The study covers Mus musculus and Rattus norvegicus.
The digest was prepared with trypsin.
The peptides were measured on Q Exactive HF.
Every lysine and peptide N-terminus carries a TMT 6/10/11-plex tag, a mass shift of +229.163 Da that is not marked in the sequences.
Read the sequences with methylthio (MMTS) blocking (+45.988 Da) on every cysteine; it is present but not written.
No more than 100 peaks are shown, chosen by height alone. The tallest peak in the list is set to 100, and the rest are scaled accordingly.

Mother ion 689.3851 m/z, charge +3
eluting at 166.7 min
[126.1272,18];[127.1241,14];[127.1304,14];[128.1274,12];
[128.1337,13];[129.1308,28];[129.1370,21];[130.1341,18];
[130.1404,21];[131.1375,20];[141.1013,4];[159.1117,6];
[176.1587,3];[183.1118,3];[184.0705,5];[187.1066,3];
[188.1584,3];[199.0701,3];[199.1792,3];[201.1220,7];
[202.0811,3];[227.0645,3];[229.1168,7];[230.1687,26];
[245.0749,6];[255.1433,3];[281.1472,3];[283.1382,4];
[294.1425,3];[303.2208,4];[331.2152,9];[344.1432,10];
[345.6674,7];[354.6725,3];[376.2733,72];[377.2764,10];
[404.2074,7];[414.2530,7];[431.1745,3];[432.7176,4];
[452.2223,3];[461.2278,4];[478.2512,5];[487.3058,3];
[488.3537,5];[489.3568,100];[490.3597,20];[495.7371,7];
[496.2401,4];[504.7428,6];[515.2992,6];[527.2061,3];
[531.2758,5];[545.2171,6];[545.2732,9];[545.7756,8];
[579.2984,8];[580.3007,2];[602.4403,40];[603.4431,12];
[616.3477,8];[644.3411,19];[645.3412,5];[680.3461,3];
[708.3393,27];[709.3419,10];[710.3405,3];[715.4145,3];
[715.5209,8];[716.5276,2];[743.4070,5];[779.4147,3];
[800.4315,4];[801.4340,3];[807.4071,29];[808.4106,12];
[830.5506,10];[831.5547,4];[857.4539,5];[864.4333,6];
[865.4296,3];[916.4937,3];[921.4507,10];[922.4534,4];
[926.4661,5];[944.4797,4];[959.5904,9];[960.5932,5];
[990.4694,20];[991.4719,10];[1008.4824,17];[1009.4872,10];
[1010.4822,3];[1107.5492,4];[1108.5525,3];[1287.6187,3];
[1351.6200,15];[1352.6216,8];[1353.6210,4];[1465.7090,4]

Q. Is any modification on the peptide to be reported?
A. Yes, it has oxidation on M2.

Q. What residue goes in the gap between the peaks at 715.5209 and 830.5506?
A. The residue matching the gap of 115.0297 is aspartate (D), residue mass 115.0269.

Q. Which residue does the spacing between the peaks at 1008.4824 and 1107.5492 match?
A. Measured gap 99.0668 versus residue mass 99.0684: a match to valine (V).

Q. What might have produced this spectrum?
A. {"TM[+15.9949]TEVGGSVEDLILK": 0.99}

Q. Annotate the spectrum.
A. 489.36 -> y2, 376.27 -> y1, 602.44 -> y3, 807.41 -> b5, 129.13 -> reporter, 708.34 -> b4, 230.17 -> intact tag, 130.14 -> reporter, 129.14 -> reporter, 990.47 -> b8-H2O, 131.14 -> reporter, 490.36 -> y2 iso1, 644.34 -> b4-CH4SO, 126.13 -> reporter, 130.13 -> reporter, 1008.48 -> b8, 1351.62 -> b11, 127.12 -> reporter, 127.13 -> reporter, 128.13 -> reporter, 808.41 -> b5 iso1, 128.13 -> reporter, 603.44 -> y3 iso1, 344.14 -> internal VED, 377.28 -> y1 iso1, 991.47 -> b8-H2O iso1, 709.34 -> b4 iso1, 830.55 -> y5, 921.45 -> b7, 1009.49 -> b8 iso1, 959.59 -> y6, 331.22 -> b1, 715.52 -> y4, 1352.62 -> b11 iso1, 579.30 -> b3, 229.12 -> internal EV, 201.12 -> internal EV-CO, 414.25 -> b2-CH4SO, 245.07 -> internal ED, 864.43 -> b6, 515.30 -> b3-CH4SO, 159.11 -> internal SV-CO, 743.41 -> b5-CH4SO, 478.25 -> b2, 645.34 -> b4-CH4SO iso1, 184.07 -> internal GGS-H2O, 857.45 -> b7-CH4SO, 960.59 -> y6 iso1, 303.22 -> a1, 831.55 -> y5 iso1, 1107.55 -> b9, 922.45 -> b7 iso1, 800.43 -> b6-CH4SO, 1353.62 -> b11 iso2, 944.48 -> b8-CH4SO, 865.43 -> b6 iso1, 680.35 -> a4, 187.11 -> internal SV, 202.08 -> internal GGS, 431.17 -> internal SVED, 1108.55 -> b9 iso1, 1287.62 -> b11-CH4SO, 710.34 -> b4 iso2, 1010.48 -> b8 iso2, 227.06 -> internal ED-H2O, 801.43 -> b6-CH4SO iso1, 779.41 -> a5, 580.30 -> b3 iso1, 716.53 -> y4 iso1